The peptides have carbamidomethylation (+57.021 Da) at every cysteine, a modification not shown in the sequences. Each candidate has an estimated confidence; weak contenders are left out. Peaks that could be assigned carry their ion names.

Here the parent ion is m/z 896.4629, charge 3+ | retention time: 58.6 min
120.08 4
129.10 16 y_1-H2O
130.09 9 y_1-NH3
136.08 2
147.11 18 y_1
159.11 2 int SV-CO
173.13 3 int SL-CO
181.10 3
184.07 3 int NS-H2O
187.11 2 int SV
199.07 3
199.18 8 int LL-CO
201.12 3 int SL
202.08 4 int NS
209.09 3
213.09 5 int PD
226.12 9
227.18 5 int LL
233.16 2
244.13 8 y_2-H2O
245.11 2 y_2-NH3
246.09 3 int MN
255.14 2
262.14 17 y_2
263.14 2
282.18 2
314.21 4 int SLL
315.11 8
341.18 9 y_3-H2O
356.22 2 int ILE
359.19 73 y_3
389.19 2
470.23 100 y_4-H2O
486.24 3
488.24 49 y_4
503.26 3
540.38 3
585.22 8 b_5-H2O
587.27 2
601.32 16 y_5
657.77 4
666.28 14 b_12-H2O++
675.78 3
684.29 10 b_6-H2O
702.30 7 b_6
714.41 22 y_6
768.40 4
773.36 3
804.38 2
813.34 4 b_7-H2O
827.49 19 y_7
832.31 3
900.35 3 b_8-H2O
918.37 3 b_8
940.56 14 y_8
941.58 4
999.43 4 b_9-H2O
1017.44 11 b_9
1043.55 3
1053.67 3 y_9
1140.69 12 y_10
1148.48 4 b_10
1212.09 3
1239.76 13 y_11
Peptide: EDDKDVESVMNSVVSLLLILEPDK
Confidence: 0.99
Modifications: none
Precursor error: +1.7 ppm
Cleavages seen: 15 of 23
Protein match: Eukaryotic translation initiation factor 3 subunit M (EIF3M, Q7L2H7)
Position in protein: 55-78
Residues the ladder does not order: E1-V6, E7-S8, N11-V13

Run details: This sample is of Homo sapiens origin. The protease used was trypsin. Note that fragmentation was by HCD.